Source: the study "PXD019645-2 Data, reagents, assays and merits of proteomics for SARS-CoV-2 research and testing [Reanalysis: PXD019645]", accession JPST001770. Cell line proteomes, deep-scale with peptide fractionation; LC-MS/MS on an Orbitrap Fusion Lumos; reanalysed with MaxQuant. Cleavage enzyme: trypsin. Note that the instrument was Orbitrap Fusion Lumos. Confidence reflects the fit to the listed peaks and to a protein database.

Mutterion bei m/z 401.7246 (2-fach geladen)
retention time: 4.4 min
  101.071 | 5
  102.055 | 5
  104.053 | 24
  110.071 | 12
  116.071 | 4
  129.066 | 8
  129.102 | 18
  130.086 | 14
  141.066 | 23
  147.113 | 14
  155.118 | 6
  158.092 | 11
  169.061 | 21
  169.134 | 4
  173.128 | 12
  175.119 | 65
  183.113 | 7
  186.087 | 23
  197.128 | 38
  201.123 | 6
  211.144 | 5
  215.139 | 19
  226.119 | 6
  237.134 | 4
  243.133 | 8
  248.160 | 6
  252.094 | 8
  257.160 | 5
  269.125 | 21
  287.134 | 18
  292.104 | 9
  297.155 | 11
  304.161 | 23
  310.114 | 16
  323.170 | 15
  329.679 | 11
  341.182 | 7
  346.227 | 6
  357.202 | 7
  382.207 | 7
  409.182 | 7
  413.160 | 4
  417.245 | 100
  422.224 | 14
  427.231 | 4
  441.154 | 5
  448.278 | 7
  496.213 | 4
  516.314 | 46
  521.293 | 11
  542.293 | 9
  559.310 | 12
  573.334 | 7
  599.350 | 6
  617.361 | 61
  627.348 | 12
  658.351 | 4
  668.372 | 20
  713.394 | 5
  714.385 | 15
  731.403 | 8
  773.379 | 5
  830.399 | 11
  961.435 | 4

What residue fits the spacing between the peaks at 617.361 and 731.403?
A difference of 114.042 is observed; it matches asparagine (N), residue mass 114.043.

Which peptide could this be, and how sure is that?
{"ANTVLER": "near certain"}

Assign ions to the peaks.
Imm-E (102.06), a2 (158.09), b2-NH3 (169.06), internal-TV-CO (173.13), y1 (175.12), internal-TV-H2O (183.11), b2 (186.09), internal-TV (201.12), internal-LE-CO (215.14), internal-LE (243.13), b3-H2O (269.13), b3 (287.13), y2 (304.16), y6-H2O(2+) (357.20), y3 (417.25), y4 (516.31), y5-H2O (599.35), y5 (617.36), y6-H2O (713.39), y6 (731.40)